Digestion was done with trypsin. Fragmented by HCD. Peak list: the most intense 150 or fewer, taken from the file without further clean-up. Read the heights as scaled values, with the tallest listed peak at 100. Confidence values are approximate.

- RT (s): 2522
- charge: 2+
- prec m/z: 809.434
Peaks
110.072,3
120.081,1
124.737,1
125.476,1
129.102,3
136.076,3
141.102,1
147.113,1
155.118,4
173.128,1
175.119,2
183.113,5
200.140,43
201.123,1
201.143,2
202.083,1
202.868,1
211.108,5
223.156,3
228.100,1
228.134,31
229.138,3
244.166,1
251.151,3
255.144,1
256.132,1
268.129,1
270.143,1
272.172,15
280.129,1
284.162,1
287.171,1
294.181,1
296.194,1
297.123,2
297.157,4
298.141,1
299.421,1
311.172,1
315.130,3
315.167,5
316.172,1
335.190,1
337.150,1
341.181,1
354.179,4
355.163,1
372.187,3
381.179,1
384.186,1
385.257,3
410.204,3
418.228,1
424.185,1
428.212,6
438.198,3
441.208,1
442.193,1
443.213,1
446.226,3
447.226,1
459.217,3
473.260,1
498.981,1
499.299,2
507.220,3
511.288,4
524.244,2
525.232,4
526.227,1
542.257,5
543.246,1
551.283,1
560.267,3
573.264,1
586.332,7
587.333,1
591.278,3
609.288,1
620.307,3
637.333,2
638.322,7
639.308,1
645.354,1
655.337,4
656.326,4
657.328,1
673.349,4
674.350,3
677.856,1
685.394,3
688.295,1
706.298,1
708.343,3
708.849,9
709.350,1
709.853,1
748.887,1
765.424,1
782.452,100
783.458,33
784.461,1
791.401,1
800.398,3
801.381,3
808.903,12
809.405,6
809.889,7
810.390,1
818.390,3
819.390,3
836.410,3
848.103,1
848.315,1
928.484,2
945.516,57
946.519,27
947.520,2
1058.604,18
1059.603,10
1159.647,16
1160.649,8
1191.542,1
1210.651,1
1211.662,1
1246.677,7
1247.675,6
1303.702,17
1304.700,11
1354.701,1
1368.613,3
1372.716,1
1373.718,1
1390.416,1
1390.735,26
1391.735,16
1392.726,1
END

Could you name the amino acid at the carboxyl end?
Arginine (R)

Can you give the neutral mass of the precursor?
1616.853 Da = 2 × (m/z − 1.00728).

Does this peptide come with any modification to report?
The answer is no.

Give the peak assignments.
175.119 [y1 +R], 272.172 [y2 +P], 385.257 [y3 +I], 499.299 [y4 +N], 586.332 [y5 +S], 685.394 [y6 +V], 782.452 [y7 +P], 945.516 [y8 +Y], 473.260 [y8^2+], 1058.604 [y9 +L], 1159.647 [y10 +T], 1246.677 [y11 +S], 1303.702 [y12 +G], 1390.735 [y13 +S], 228.134 [b2 +NL], 315.167 [b3 +S], 372.187 [b4 +G], 459.217 [b5 +S], 560.267 [b6 +T], 673.349 [b7 +L], 836.410 [b8 +Y], 255.144 [y2-17], 765.424 [y7-17], 928.484 [y8-17], 1372.716 [y13-18], 211.108 [b2-17], 297.157 [b3-18], 298.141 [b3-17], 354.179 [b4-18], 355.163 [b4-17], 441.208 [b5-18], 442.193 [b5-17], 542.257 [b6-18], 543.246 [b6-17], 655.337 [b7-18], 656.326 [b7-17], 819.390 [b8-17], 200.140 [a2], 287.171 [a3], 645.354 [a7], 173.128 [int(LS-28)], 183.113 [int(LS-18)], 201.123 [int(LS)], 202.083 [int(SN)], 284.162 [int(PVS)], 447.226 [int(YPVS)], 511.288 [int(PVSNI)], 136.076 [imm(Y)], 201.143 [a2 iso1], 229.138 [b2 iso1], 316.172 [b3 iso1], 587.333 [y5 iso1], 657.328 [b7-17 iso1], 674.350 [b7 iso1], 783.458 [y7 iso1], 784.461 [y7 iso2], 946.519 [y8 iso1], 947.520 [y8 iso2], 1059.603 [y9 iso1], 1160.649 [y10 iso1], 1247.675 [y11 iso1], 1304.700 [y12 iso1], 1373.718 [y13-18 iso1], 1391.735 [y13 iso1]

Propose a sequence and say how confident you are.
1. NLSGSTLYPVSNIPR (very strong)

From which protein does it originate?
DNA-binding protein RFX7 (RFX7, Q2KHR2), residues 1176 to 1190.

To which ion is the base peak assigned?
m/z 782.452 corresponds to y7, i.e. the last 7 residues (PVSNIPR), charge 1+.